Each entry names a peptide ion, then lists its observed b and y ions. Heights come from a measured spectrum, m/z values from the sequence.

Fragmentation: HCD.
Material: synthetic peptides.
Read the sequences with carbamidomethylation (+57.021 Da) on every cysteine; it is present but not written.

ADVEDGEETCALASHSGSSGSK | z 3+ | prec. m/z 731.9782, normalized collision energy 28
147.113 / 20 y1
187.071 / 190 b2
234.145 / 10 y2
286.140 / 250 b3
291.166 / 20 y3
378.198 / 30 y4
415.182 / 80 b4
452.710 / 60 y10^2
522.252 / 70 y6
530.209 / 50 b5
544.770 / 30 y12^2
609.284 / 120 y7
624.786 / 80 y13^2
675.309 / 270 y14^2
739.831 / 310 y15^2
746.343 / 110 y8
804.352 / 130 y16^2
832.863 / 580 y17^2
833.375 / 500 y9
890.376 / 1000 y18^2
904.412 / 320 y10
954.897 / 720 y19^2
1004.432 / 160 y20^2
1017.496 / 160 y11
1061.945 / 20 y21^2
1088.533 / 130 y12
1248.564 / 110 y13
1349.611 / 70 y14
1478.654 / 20 y15

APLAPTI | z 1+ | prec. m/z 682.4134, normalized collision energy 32
132.102 / 20 y1
169.097 / 180 b2
233.150 / 180 y2
282.181 / 600 b3
330.202 / 1000 y3
353.218 / 520 b4
401.239 / 210 y4
450.271 / 50 b5
551.319 / 30 b6
611.376 / 80 y6

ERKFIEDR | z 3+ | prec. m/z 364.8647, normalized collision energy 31
175.119 / 350 y1
266.640 / 30 y4^2
281.161 / 120 b4^2
286.151 / 60 b2
290.146 / 380 y2
337.703 / 30 b5^2
414.246 / 260 b3
419.188 / 1000 y3
459.738 / 20 b7^2
482.272 / 20 y7^2
532.273 / 340 y4
561.314 / 160 b4
674.398 / 10 b5
679.341 / 50 y5